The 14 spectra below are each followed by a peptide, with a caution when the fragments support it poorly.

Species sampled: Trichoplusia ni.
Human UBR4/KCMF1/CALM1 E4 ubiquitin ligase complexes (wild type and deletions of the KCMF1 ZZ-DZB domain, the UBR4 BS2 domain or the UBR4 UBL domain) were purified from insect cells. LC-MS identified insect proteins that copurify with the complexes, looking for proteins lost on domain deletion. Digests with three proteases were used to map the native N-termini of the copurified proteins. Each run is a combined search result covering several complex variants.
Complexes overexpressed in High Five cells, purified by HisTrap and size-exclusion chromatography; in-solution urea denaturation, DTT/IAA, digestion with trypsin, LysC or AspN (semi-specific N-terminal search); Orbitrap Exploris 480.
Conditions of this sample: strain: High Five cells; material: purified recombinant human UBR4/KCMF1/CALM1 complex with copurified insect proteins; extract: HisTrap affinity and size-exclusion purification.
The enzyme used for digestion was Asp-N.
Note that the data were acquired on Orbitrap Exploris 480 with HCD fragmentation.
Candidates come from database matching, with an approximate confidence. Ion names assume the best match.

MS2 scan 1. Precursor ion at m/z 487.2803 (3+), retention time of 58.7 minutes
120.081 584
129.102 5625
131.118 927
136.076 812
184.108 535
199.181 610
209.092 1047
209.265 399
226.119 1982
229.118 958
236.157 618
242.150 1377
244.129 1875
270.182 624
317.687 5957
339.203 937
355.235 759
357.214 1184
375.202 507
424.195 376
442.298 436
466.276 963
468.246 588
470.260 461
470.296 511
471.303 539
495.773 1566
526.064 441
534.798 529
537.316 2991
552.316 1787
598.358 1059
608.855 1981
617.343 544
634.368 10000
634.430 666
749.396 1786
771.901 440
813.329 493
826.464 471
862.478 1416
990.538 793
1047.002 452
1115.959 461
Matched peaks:
  634.368 y5
  317.687 y5²⁺
  537.316 y4
  226.119 b2-H2O
  608.855 y10²⁺
  244.129 b2
  552.316 y9²⁺
  749.396 y6
  495.773 y8²⁺
  862.478 y7
  242.150 int(LQ)
  357.214 b3
  598.358 b5
  466.276 y3
  229.118 int(LD)
  339.203 b3-H2O
  136.076 imm(Y)
  990.538 y8
  355.235 int(LLQ)
  617.343 y5-NH3
  470.296 b4
  375.202 y6²⁺
  826.464 b7
  470.260 int(LQLD)
Interpretation: DKLLQLDPAKRY
Confidence in the match: confident, 99%

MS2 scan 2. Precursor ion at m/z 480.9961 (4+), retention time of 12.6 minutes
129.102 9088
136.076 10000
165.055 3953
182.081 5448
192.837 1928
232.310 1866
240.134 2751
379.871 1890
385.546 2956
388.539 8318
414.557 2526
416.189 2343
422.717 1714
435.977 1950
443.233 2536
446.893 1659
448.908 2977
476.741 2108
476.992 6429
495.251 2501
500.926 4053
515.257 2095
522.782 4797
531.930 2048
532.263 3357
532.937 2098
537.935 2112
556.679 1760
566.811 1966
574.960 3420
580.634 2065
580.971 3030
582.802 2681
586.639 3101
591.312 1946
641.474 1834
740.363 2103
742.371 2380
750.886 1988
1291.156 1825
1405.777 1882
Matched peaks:
  136.076 imm(Y)
  182.081 y1
  522.782 b10²⁺
  580.971 b16³⁺ 13C
  582.802 b11-NH3²⁺
  495.251 b14³⁺
  742.371 b14²⁺
  416.189 b4
  537.935 b15³⁺
  476.741 parent-NH3⁴⁺
  740.363 y6
  515.257 b5
  580.634 b16³⁺
  591.312 b11²⁺
Interpretation: DRGSVTGRSKHSSQQKY
Confidence in the match: fairly confident, 90%

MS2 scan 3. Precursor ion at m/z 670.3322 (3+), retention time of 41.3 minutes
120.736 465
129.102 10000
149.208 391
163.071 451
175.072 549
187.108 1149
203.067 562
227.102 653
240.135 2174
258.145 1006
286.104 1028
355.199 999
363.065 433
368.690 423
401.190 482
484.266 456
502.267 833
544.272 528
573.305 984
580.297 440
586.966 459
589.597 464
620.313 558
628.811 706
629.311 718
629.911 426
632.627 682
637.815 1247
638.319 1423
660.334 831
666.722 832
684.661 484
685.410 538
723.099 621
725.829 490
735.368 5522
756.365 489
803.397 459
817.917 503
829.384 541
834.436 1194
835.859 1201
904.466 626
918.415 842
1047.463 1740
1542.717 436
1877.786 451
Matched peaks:
  735.368 y7
  1047.463 b10
  638.319 y6
  637.815 b12²⁺
  834.436 y8
  286.104 b3-H2O
  355.199 int(PEK)
  573.305 int(PEKFA)
  918.415 b9
  502.267 int(PEKF)
  660.334 int(PEKFAS)
  629.311 b12-H2O²⁺ 13C
  628.811 b12-H2O²⁺
  203.067 b2
  175.072 a2
  817.917 y15²⁺
  163.071 y2
Interpretation: DSTAKENTAEKVPEKFASG
Confidence in the match: fairly confident, 90%

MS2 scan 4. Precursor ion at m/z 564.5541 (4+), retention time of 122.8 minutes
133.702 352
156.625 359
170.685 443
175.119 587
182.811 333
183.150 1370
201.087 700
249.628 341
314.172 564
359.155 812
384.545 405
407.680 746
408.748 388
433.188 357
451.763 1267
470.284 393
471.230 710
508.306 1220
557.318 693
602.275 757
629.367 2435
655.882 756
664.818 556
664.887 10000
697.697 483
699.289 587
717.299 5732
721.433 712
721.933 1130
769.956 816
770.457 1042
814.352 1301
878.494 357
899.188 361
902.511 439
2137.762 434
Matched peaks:
  717.299 b6
  770.457 y13²⁺ 13C
  769.956 y13²⁺
  602.275 b5
  175.119 y1
  699.289 b6-H2O
Interpretation: MEVIEDGNIMDRIPILLQR
Confidence in the match: tentative, 40%

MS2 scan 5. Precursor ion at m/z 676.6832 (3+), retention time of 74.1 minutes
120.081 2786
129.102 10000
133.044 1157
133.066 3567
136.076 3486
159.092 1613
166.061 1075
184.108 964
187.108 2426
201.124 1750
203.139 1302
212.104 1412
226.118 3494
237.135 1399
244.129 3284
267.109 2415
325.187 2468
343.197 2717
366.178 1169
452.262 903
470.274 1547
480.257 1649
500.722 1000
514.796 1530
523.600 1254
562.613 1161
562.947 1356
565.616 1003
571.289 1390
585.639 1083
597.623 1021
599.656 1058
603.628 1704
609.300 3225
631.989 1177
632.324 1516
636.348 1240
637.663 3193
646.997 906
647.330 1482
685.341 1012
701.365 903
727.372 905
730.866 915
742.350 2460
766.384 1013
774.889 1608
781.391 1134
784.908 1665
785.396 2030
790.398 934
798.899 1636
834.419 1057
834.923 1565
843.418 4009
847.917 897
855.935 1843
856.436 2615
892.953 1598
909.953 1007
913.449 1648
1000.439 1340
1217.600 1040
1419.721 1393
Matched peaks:
  843.418 y15²⁺
  226.118 b2-H2O
  244.129 b2
  609.300 b5
  120.081 imm(F)
  343.197 b3
  856.436 b15²⁺ 13C
  325.187 b3-H2O
  855.935 b15²⁺
  480.257 b4
  913.449 b16²⁺
  774.889 y14²⁺
  892.953 y16²⁺
  834.923 y15-H2O²⁺ 13C
  470.274 y9-H2O²⁺
  514.796 y10²⁺
  1419.721 y13
  562.947 y15³⁺ 13C
  1000.439 b8
  203.139 y2
  366.178 int(VHE)
  562.613 y15³⁺
  834.419 y15-H2O²⁺
  500.722 b8²⁺
  790.398 b14-NH3²⁺
  452.262 a4
  701.365 y13-H2O²⁺
Interpretation: DKVHEFEDAARGKLNDLA
Confidence in the match: fairly confident, 90%

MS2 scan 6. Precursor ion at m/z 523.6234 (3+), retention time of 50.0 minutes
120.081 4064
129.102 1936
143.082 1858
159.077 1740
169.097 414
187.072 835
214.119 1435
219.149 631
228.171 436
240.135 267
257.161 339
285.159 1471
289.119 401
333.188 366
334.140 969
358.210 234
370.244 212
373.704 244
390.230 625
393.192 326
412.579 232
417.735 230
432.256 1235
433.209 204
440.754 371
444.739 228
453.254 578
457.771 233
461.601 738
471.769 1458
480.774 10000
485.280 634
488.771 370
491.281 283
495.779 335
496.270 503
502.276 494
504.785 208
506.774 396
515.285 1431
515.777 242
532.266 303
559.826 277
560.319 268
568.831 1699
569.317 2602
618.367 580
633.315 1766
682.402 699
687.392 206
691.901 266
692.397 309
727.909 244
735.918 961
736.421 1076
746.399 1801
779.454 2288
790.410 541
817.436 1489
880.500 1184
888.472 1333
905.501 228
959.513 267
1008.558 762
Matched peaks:
  120.081 imm(F)
  569.317 y5
  779.454 y7
  159.077 a2
  568.831 y10²⁺
  285.159 y5²⁺
  432.256 y4
  880.500 y8
  334.140 b3
  187.072 b2
  1008.558 y9
  461.601 y12³⁺
  682.402 y6
  485.280 y13³⁺
  390.230 y7²⁺
  618.367 y11²⁺
  790.410 b7
  496.270 y9-NH3²⁺
  440.754 y8²⁺
  333.188 y3
  495.779 y9-H2O²⁺
  692.397 y12²⁺ 13C
  559.826 y10-H2O²⁺
  560.319 y10-NH3²⁺
  691.901 y12²⁺
  358.210 int(KQT)
  412.579 y11³⁺
  504.785 y9²⁺
  433.209 b4
Interpretation: DAFVKQTPIHVRAS
Confidence in the match: confident, 99%

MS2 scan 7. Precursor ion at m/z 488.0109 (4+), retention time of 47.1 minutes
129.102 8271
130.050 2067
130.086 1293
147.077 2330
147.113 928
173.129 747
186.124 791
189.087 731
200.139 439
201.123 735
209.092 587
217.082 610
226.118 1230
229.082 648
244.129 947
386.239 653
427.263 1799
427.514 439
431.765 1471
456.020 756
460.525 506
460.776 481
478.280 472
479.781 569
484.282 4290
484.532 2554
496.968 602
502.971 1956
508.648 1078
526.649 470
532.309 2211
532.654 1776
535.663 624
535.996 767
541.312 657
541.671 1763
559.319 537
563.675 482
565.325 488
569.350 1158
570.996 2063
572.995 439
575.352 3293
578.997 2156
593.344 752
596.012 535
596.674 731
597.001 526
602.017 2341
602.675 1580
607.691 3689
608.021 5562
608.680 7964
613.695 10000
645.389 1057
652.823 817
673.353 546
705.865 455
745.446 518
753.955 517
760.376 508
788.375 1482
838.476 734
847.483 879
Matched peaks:
  147.077 y1
  532.309 y5
  130.050 y1-NH3
  226.118 b2-H2O
  645.389 y6
  244.129 b2
  652.823 b12²⁺
  760.376 b7
Interpretation: DKTSEAKEKASEIGKSLQ
Confidence in the match: fairly confident, 90%

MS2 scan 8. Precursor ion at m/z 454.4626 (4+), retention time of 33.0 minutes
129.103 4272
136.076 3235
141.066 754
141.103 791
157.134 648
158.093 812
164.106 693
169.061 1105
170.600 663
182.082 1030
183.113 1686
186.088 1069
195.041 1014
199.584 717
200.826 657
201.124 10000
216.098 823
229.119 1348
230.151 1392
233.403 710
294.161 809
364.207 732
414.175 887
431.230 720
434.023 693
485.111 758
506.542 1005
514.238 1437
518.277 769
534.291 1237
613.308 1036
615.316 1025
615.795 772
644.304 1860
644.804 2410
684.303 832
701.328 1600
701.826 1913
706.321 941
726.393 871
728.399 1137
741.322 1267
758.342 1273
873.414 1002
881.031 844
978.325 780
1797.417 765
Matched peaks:
  201.124 a2
  136.076 imm(Y)
  644.804 y10²⁺ 13C
  701.826 y11²⁺ 13C
  644.304 y10²⁺
  701.328 y11²⁺
  229.119 b2
  758.342 y12²⁺
  182.082 y1
  873.414 y6
  615.795 y9²⁺
Interpretation: DLANNGNDKEDRKYY
Confidence in the match: confident, 99%

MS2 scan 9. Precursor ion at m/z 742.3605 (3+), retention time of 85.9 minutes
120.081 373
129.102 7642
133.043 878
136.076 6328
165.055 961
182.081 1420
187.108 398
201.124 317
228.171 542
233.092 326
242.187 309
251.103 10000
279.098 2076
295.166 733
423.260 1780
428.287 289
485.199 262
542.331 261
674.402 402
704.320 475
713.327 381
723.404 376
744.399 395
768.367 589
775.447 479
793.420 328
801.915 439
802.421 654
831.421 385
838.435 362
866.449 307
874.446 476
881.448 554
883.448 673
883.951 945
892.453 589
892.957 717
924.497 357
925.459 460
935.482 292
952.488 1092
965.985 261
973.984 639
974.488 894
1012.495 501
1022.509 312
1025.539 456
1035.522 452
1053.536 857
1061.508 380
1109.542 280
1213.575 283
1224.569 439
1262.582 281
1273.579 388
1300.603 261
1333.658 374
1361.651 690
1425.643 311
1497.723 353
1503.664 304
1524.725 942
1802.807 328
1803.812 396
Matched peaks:
  251.103 a2
  136.076 imm(Y)
  279.098 b2
  423.260 y3
  182.081 y1
  952.488 b8
  883.951 y16-NH3²⁺
  974.488 y17²⁺ 13C
  133.043 imm(C(cam))
  1053.536 b9
  295.166 y2
  892.957 y16²⁺ 13C
  883.448 y16-H2O²⁺
  973.984 y17²⁺
  768.367 b6
  892.453 y16²⁺
  881.448 b7
  228.171 int(VK)
  1012.495 y9
  925.459 y8
  1025.539 a9
  1035.522 b9-H2O
  187.108 int(SV)
  1803.812 b16 13C
  1273.579 y11
  723.404 y6
  838.435 y7
  924.497 a8
  1802.807 b16
  242.187 int(KI)
  428.287 int(SVKI)
  1213.575 b10
  1300.603 b11
Interpretation: DYYGLRLATC(+57.02)SSDNSVKIY
Confidence in the match: confident, 99%

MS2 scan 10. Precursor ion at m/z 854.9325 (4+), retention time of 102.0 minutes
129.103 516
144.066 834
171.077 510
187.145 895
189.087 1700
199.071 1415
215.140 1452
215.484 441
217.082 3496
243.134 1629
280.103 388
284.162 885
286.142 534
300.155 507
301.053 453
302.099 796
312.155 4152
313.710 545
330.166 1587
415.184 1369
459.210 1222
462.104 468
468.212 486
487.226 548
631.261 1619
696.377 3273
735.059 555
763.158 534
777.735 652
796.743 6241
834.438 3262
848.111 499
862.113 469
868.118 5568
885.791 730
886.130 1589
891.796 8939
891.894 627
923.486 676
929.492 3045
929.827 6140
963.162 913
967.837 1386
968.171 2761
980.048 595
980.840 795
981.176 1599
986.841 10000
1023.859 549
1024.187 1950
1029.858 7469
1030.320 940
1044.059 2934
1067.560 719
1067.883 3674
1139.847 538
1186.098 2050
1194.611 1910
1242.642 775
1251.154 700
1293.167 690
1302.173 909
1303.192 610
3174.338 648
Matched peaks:
  986.841 y29³⁺
  891.796 y26³⁺
  1029.858 y30³⁺
  796.743 y23³⁺
  929.827 y27³⁺ 13C
  868.118 y25³⁺
  312.155 b3-H2O
  217.082 b2
  696.377 y20³⁺
  929.492 y27³⁺
  1044.059 y20²⁺
  968.171 y28³⁺ 13C
  1186.098 y23-NH3²⁺
  1024.187 b29³⁺
  1194.611 y23²⁺
  189.087 a2
  243.134 int(LE)
  631.261 b6
  330.166 b3
  215.140 int(TL)
  199.071 b2-H2O
  967.837 y28³⁺
  415.184 int(LEGD)
  459.210 b4
  187.145 int(TL-CO)
  302.099 int(EGD)
  1242.642 y24-NH3²⁺
  1067.560 y31³⁺
  1251.154 y24²⁺
  1293.167 y25-NH3²⁺
  777.735 y22³⁺
  286.142 int(GDI)
  300.155 int(LEG)
Interpretation: DTLEGDIATIGEDGNVNILSGRRGEVMRTISGA
Confidence in the match: fairly confident, 90%

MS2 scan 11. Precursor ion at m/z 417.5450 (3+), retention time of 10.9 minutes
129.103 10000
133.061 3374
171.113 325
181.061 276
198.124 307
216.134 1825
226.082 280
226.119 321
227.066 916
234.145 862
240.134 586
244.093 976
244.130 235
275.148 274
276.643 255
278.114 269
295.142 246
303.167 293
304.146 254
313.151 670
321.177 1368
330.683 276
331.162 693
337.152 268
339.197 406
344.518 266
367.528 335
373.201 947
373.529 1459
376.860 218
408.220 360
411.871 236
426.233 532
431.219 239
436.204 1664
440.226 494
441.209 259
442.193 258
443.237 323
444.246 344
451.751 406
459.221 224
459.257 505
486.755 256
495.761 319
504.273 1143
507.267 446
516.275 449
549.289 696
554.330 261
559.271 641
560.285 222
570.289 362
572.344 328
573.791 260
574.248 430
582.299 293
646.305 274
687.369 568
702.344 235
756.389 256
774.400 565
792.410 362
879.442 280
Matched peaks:
  216.134 y2-H2O
  436.204 y4
  321.177 y3
  504.273 y9²⁺
  244.093 b2
  227.066 b2-NH3
  234.145 y2
  549.289 y5
  331.162 int(KSD)
  313.151 int(KSD-H2O)
  774.400 y7-H2O
  459.257 int(KSDK)
  440.226 y8²⁺
  574.248 b5
  339.197 y6²⁺
  792.410 y7
  408.220 b7²⁺
  444.246 int(SDKL)
  495.761 y9-NH3²⁺
  303.167 y3-H2O
  879.442 y8
  226.082 b2-H2O
  330.683 y6-NH3²⁺
  275.148 y5²⁺
  441.209 b4-H2O
  442.193 b4-NH3
  431.219 y8-H2O²⁺
  411.871 parent-NH3³⁺
  702.344 b6
  459.221 b4
Interpretation: DQKSDKLDSKS
Confidence in the match: confident, 99%

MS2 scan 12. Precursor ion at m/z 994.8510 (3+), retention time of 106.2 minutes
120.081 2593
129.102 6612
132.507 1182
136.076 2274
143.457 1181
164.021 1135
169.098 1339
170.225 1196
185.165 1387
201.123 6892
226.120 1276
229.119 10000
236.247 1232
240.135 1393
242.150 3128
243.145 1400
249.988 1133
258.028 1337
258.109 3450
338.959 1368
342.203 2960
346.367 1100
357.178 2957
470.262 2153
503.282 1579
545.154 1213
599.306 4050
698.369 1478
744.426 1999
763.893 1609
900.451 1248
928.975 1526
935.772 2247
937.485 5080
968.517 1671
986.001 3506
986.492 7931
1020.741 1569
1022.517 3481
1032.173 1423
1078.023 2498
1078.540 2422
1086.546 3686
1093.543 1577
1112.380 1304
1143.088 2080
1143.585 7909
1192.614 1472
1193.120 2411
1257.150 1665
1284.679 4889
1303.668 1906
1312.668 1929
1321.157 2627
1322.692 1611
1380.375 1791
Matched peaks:
  229.119 b2
  201.123 a2
  1284.679 y11
  599.306 b5
  1086.546 y19²⁺
  1022.517 y18²⁺
  342.203 b3
  357.178 int(QEV)
  1078.023 y19-NH3²⁺
  1193.120 y21²⁺ 13C
  470.262 b4
  1143.088 y20²⁺
  744.426 y6
  1312.668 y23-NH3²⁺
  1257.150 y22²⁺
  503.282 y4
  698.369 b6
  1192.614 y21²⁺
Interpretation: DLIQEVIQSDVSNEKPISNELQNKEL
Confidence in the match: fairly confident, 90%

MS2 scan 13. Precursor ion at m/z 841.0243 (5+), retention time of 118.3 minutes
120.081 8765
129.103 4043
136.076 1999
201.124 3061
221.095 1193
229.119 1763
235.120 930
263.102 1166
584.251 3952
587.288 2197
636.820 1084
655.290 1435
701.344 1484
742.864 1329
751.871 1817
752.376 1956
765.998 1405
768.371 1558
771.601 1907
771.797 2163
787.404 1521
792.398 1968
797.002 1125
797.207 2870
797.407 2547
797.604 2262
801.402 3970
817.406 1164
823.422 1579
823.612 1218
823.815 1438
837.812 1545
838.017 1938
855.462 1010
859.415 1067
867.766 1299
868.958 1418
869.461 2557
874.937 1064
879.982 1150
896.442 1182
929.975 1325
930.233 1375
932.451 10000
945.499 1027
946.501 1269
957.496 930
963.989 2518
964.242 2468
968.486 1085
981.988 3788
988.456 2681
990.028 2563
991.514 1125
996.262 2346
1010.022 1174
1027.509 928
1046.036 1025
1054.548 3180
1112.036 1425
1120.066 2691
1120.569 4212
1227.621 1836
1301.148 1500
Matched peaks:
  932.451 b16²⁺
  120.081 imm(F)
  1120.569 y20²⁺ 13C
  801.402 b14²⁺
  584.251 y5
  981.988 b17²⁺
  1054.548 y19²⁺
  201.124 a2
  1120.066 y20²⁺
  988.456 b8
  990.028 y18²⁺
  869.461 y16²⁺ 13C
  587.288 b10²⁺
  792.398 b14-H2O²⁺
  752.376 b13²⁺ 13C
  751.871 b13²⁺
  229.119 b2
  768.371 y7
  701.344 b12²⁺
  655.290 y6
  1112.036 b19²⁺
  868.958 y16²⁺
  742.864 b13-H2O²⁺
  221.095 y2
  896.442 y8
  263.102 int(FD)
  991.514 y9-H2O
  636.820 b11²⁺
  859.415 b7
  874.937 b15²⁺
  1046.036 y19-NH3²⁺
  235.120 int(PH)
Interpretation: DLVQRC(+57.02)SEKGVETVFDVMELEDSARGKLLQLAPHEMA
Confidence in the match: confident, 99%

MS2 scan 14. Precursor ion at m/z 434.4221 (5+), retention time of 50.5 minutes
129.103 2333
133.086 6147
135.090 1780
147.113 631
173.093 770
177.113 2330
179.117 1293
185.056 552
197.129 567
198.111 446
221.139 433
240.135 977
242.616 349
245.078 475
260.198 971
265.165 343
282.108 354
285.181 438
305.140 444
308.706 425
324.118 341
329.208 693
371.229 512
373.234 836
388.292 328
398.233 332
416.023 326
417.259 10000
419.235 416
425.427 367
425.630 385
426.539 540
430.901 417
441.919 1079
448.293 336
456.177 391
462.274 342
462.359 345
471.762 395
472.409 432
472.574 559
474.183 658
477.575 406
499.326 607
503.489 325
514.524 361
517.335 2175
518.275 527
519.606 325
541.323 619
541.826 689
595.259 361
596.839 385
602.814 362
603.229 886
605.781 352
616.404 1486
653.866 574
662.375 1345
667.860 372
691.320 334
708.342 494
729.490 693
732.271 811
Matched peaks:
  129.103 y1-H2O
  517.335 y4
  616.404 y5
  662.375 y11²⁺
  441.919 y11³⁺
  260.198 y2
  603.229 b5
  732.271 b6
  729.490 y6
  541.826 y9²⁺ 13C
  474.183 b4
  147.113 y1
  541.323 y9²⁺
  499.326 y4-H2O
  653.866 y11-NH3²⁺
  371.229 int(EKL)
  308.706 y5²⁺
  456.177 b4-H2O
  596.839 y10-NH3²⁺
  388.292 y3
Interpretation: DDKDEEINQHSQLVEKLK
Confidence in the match: confident, 99%